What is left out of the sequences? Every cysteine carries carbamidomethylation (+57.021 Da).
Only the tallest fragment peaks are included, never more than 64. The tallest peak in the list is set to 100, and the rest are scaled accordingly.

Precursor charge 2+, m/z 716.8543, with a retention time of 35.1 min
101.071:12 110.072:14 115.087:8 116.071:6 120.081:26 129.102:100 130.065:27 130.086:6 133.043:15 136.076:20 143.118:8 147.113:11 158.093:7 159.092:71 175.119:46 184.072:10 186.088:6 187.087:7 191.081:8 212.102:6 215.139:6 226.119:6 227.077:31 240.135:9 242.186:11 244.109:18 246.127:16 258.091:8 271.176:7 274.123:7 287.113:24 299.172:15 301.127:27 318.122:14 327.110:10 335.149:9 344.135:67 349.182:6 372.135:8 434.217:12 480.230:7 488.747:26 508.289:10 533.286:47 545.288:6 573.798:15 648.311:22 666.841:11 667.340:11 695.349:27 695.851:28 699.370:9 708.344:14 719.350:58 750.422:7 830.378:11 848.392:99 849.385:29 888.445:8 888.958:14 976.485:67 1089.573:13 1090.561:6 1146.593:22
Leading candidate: [Carbamyl]-GWGLKEADVVCR
ID confidence: secure
Modifications: carbamylation on the N-terminus
Elemental formula: C61H97N19O19S
Calculated mass: 1431.6929 Da
Precursor mass error: +0.8 ppm
Protein match: Scavenger receptor cysteine-rich type 1 protein M130 (CD163, Q86VB7)
Taxon: Homo sapiens
Stretches of unproven order: none
Peak labels:
101.071 12 ?
110.072 14 ?
115.087 8 ?
116.071 6 ?
120.081 26 ?
129.102 100 ?
130.065 27 ?
130.086 6 ?
133.043 15 imm(C(cam))
136.076 20 ?
143.118 8 ?
147.113 11 ?
158.093 7 y1-NH3
159.092 71 imm(W)
175.119 46 y1
184.072 10 ?
186.088 6 ?
187.087 7 ?
191.081 8 ?
212.102 6 ?
215.139 6 ?
226.119 6 ?
227.077 31 ?
240.135 9 ?
242.186 11 internal LK
244.109 18 internal WG
246.127 16 ?
258.091 8 ?
271.176 7 ?
274.123 7 ?
287.113 24 b2
299.172 15 ?
301.127 27 ?
318.122 14 y2-NH3
327.110 10 ?
335.149 9 y2
344.135 67 b3
349.182 6 ?
372.135 8 ?
434.217 12 y3
480.230 7 y8-NH3++
488.747 26 y8++
508.289 10 ?
533.286 47 y4
545.288 6 y9++
573.798 15 y10++
648.311 22 y5
666.841 11 y11++
667.340 11 y11++ isotope
695.349 27 ?
695.851 28 ?
699.370 9 ?
708.344 14 precursor-NH3++
719.350 58 y6
750.422 7 ?
830.378 11 y7-H2O
848.392 99 y7
849.385 29 ?
888.445 8 ?
888.958 14 ?
976.485 67 y8
1089.573 13 y9
1090.561 6 ?
1146.593 22 y10

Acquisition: The sample was taken from Homo sapiens. Sample conditions: material: lung tissue; clinical group: lung squamous cell carcinoma tumor; method: label-free LC-MS/MS, Q Exactive, basic reversed-phase fractionation; fraction: bRPLC fraction 01. Peptides were generated by digestion with trypsin. Fragmentation by HCD.